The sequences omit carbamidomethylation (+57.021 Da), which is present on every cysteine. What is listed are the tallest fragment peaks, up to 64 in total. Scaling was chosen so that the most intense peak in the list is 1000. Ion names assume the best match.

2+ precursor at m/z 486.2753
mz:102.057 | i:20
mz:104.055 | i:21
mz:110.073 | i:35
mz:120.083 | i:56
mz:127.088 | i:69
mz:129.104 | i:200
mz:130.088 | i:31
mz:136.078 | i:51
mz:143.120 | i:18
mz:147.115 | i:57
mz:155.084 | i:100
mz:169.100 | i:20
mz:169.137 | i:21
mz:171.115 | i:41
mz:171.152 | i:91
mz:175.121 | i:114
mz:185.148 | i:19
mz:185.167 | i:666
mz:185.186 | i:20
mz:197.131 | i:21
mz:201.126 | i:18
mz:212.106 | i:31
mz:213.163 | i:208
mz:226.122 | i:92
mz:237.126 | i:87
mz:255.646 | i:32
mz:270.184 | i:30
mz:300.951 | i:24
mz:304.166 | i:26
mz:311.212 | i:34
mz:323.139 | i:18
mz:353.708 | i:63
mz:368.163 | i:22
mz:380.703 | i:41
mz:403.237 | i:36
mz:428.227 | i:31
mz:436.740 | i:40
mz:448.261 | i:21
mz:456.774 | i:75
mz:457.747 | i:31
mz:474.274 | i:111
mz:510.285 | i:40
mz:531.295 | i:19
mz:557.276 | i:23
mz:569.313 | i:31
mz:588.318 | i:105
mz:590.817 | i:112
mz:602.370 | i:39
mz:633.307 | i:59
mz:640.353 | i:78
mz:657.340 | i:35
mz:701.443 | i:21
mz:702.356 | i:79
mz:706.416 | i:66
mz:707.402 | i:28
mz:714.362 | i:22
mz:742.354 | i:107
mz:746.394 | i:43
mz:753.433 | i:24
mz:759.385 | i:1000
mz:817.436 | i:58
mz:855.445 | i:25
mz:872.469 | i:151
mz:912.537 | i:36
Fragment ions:
* 175.121 = y_1 +R
* 304.166 = y_2 +E
* 403.237 = y_3 +V
* 531.295 = y_4 +Q
* 588.318 = y_5 +G
* 702.356 = y_6 +N
* 759.385 = y_7 +G
* 872.469 = y_8 +L
* 436.740 = y_8²⁺
* 213.163 = b_2 +VL
* 270.184 = b_3 +G
* 569.313 = b_6 +NGQ
* 742.354 = y_7-NH3
* 855.445 = y_8-NH3
* 428.227 = y_8-NH3²⁺
* 185.167 = a_2
* 143.120 = LG-CO internal
* 171.115 = LG internal
* 102.057 = immonium E
Proposed peptide: VLGNGQVER - firm, 99%
Mods: none
Chemical formula: C40H70N14O14
Cleavages seen: 8 of 8
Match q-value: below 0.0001
From protein: Large ribosomal subunit protein uL15 (rplO, A0A2R7ZUT6)
Order taken from the database: none

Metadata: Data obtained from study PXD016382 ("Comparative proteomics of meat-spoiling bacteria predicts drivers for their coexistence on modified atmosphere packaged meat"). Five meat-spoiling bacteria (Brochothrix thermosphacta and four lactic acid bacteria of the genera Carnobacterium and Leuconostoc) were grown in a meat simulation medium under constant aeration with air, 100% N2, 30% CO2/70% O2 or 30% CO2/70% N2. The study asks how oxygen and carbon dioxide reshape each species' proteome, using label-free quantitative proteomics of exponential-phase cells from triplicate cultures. The sample: material: bacterial cells; medium: meat simulation medium; time: exponential growth phase. Proteins were cut into peptides with trypsin. Mass spectrometer: Q Exactive HF-X. Fragmentation method: HCD.